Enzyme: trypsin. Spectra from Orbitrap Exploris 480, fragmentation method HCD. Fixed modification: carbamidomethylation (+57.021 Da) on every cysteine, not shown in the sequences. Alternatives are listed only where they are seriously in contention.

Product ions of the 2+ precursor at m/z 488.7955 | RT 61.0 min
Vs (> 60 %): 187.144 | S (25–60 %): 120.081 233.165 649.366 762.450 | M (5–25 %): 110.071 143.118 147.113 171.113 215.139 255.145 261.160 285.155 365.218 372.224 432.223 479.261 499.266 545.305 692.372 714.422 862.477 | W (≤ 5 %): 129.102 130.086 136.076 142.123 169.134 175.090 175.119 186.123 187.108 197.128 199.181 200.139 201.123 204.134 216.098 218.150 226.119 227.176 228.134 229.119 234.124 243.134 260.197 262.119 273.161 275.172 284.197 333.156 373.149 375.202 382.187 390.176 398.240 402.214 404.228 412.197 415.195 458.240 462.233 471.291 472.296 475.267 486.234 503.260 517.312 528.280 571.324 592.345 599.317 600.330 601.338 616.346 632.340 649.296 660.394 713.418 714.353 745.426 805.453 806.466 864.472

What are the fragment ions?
[(147.113, "y1"), (218.150, "y2"), (365.218, "y3"), (479.261, "y4"), (592.345, "y5"), (649.366, "y6"), (762.450, "y7"), (215.139, "b2"), (129.102, "y1-H2O"), (130.086, "y1-NH3"), (200.139, "y2-H2O"), (201.123, "y2-NH3"), (462.233, "y4-NH3"), (632.340, "y6-NH3"), (745.426, "y7-NH3"), (197.128, "b2-H2O"), (187.144, "a2"), (143.118, "internal IG-CO"), (171.113, "internal IG"), (199.181, "internal II-CO"), (227.176, "internal II"), (228.134, "internal IN"), (234.124, "internal NF-CO"), (262.119, "internal NF"), (284.197, "internal IIG"), (285.155, "internal GIN"), (333.156, "internal NFA"), (375.202, "internal INF"), (398.240, "internal IGIN"), (432.223, "internal GINF"), (120.081, "immonium F")]

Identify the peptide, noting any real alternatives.
TIIGINFAK - high, 99%
Probably mixed in: FLLEVPAGK/2 at m/z 487.29, with y2 204.134, b2 261.160, y3 275.172, y4 372.224, y5 471.291, y7 713.418